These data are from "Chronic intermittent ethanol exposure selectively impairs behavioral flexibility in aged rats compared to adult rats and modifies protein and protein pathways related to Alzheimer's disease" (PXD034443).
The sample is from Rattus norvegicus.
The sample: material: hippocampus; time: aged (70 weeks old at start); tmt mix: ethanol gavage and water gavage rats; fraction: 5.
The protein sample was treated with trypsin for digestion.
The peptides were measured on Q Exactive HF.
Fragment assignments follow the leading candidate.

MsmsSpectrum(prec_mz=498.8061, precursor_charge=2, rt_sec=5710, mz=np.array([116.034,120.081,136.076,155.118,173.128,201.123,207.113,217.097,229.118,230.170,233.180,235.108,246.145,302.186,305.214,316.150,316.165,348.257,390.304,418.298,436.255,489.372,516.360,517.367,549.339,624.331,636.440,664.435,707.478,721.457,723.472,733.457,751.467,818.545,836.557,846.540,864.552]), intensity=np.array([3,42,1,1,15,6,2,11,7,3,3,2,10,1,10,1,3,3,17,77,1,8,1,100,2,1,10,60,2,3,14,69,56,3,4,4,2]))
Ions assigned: 246.145 y3, 517.367 b2, 664.435 b3, 751.467 b4, 864.552 b5, 733.457 b4-H2O, 846.540 b5-H2O, 489.372 a2, 636.440 a3, 723.472 a4, 836.557 a5, 173.128 int. SL-CO, 201.123 int. SL, 207.113 int. FS-CO, 217.097 int. FS-H2O, 235.108 int. FS, 120.081 imm. F, 305.214 intact tag
Proposed peptide: [TMTpro]-VLFSLGG
Chance of being right: 0.85
Mods: a TMTpro tag on the N-terminus | Calculated mass: 995.5976 Da | Precursor mass error: +0.0 ppm | Matched intensity: 76% | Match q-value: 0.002 | Protein match: TIAM Rac1 associated GEF 1 (Tiam1, A0ABK0LCY7) | Location: 1142-1148 | Taxon: Rattus norvegicus | Observed mass: 995.598 Da | Peptide ends: one end was not made by the enzyme | Order taken from the database: V1-L2